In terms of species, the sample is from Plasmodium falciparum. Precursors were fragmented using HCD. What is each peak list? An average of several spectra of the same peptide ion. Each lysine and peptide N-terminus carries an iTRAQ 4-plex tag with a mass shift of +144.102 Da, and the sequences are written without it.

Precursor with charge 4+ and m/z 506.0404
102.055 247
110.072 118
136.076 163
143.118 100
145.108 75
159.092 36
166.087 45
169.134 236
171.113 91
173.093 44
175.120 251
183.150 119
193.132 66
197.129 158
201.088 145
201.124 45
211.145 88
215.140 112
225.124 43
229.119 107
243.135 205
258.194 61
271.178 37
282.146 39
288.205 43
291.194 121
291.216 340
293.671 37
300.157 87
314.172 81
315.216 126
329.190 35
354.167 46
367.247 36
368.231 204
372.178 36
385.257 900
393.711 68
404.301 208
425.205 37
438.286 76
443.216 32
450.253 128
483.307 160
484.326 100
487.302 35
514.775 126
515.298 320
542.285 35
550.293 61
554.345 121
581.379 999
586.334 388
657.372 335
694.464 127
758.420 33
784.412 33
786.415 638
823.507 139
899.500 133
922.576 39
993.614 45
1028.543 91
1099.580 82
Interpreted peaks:
y1 175.120
y2 288.205
y3 385.257
y3^2+ 193.132
y4 484.326
y5 581.379
y5^2+ 291.194
y6 694.464
y7 823.507
y8 922.576
y9 993.614
b1 258.194
b3 515.298
b4 586.334
b5 657.372
b6 786.415
b7 899.500
b8 1028.543
b9 1099.580
y2-17 271.178
y3-18 367.247
a3 487.302
a6 758.420
int. AV-28 143.118
int. PV-28 169.134
int. AV 171.113
int. EA-28 173.093
int. LP-28 183.150
int. PV 197.129
int. EA 201.088
int. VE-28 201.124
int. LP 211.145
int. EL-28 215.140
int. EL-18 225.124
int. VE 229.119
int. EL 243.135
int. EAV-18 282.146
int. EAV 300.157
int. AEL 314.172
int. ELE-18 354.167
int. ELE 372.178
int. AELE 443.216
Imm-E 102.055
tag ion 145.108
Potential peptides:
  LQEAAELEAVELPVPIR | very strong, 99%
Chemical formula: C88[13C]3H153N22[15N]O28 | Intensity explained: 77% | Stretches of unproven order: Q2-E3